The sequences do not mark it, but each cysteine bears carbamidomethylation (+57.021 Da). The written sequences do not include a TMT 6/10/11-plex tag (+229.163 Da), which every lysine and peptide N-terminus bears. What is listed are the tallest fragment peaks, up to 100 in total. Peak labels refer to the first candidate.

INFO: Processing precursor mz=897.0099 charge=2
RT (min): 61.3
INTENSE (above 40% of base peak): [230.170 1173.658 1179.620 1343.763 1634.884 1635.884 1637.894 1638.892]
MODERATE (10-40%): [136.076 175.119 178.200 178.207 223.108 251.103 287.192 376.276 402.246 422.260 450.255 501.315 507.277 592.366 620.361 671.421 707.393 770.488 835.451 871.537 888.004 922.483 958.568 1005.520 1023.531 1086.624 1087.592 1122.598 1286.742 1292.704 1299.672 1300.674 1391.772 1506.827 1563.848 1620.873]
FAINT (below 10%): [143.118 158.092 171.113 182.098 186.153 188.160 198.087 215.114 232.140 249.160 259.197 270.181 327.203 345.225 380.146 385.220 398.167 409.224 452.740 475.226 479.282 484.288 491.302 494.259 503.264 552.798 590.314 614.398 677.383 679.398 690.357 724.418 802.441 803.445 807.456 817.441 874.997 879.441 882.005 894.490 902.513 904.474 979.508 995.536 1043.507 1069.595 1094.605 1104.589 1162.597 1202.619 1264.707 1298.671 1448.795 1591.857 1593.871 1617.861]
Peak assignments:
y(1) +R: 175.119
y(2) +G: 232.140
y(3) +L: 345.225
y(4) +G: 402.246
y(5) +V: 501.315
y(6) +I: 614.398
y(7) +G: 671.421
y(8) +V: 770.488
y(9) +T: 871.537
y(10) +S: 958.568
y(11) +Q: 1086.624
y(12) +S: 1173.658
y(13) +L: 1286.742
y(14) +G: 1343.763
y(15) +Y: 1506.827
b(1) +G: 287.192
b(2) +Y: 450.255
b(3) +G: 507.277
b(4) +L: 620.361
b(5) +S: 707.393
b(6) +Q: 835.451
b(7) +S: 922.483
b(8) +T: 1023.531
b(9) +V: 1122.598
b(10) +G: 1179.620
b(11) +I: 1292.704
b(12) +V: 1391.772
b(13) +G: 1448.795
y(1)-NH3: 158.092
y(2)-NH3: 215.114
y(4)-NH3: 385.220
y(5)-NH3: 484.288
y(11)-NH3: 1069.595
b(6)-H2O: 817.441
b(7)-H2O: 904.474
b(8)-H2O: 1005.520
b(9)-H2O: 1104.589
b(10)-NH3: 1162.597
a(1): 259.197
a(2): 422.260
a(3): 479.282
a(4): 592.366
a(5): 679.398
a(6): 807.456
a(7): 894.490
a(8): 995.536
a(9): 1094.605
a(11): 1264.707
p-H2O^2: 888.004
internal-GL-CO: 143.118
internal-GL: 171.113
internal-VGI: 270.181
internal-GIVG: 327.203
Y immonium: 136.076
intact tag: 230.170
Possible sequences: {"GYGLSQSTVGIVGLGR": "almost certain"}
Formula: C76[13C]4H134N21[15N]O24 | Calculated monoisotopic mass: 1792.0046 Da | Precursor mass error: +0.4 ppm | Share of listed intensity explained: 60% | Backbone bonds with an ion: 15 of 15 | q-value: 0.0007 | Protein: Glyoxylate reductase/hydroxypyruvate reductase (Grhpr, Q91Z53) | Observed mass: 1792.005 Da | Termini: one end was not made by the enzyme

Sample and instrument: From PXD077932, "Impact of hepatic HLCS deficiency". Material from Mus musculus was analysed. Proteolysis was carried out with trypsin. Instrument: Orbitrap Fusion Lumos (fragmentation by HCD).